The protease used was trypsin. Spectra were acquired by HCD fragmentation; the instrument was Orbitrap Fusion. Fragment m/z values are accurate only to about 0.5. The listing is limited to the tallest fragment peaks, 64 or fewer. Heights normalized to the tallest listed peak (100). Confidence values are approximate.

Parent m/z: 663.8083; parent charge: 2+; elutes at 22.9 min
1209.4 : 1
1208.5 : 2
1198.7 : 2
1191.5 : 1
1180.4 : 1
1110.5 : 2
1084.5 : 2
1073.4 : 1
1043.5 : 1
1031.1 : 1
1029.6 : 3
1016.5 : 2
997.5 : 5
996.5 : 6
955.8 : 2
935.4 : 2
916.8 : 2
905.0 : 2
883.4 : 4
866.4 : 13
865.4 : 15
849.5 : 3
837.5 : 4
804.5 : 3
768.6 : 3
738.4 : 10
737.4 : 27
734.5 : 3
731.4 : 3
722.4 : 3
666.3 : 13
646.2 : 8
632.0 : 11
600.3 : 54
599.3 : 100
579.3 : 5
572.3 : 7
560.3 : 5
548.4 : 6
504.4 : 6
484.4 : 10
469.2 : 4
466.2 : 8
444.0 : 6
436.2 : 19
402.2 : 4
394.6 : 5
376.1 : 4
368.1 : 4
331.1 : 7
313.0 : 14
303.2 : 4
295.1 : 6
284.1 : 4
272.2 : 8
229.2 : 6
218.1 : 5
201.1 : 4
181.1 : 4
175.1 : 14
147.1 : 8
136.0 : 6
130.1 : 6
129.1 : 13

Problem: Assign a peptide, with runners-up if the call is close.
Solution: {"ESNMQASLYQR": "99%"}

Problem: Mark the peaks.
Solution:
136.0	Y immonium
175.1	y1
313.0	b3-H2O
331.1	b3
444.0	b4-H2O
466.2	y3
572.3	b5-H2O
579.3	y4
599.3	y10++
666.3	y5
737.4	y6
738.4	y6 isotope
865.4	y7
996.5	y8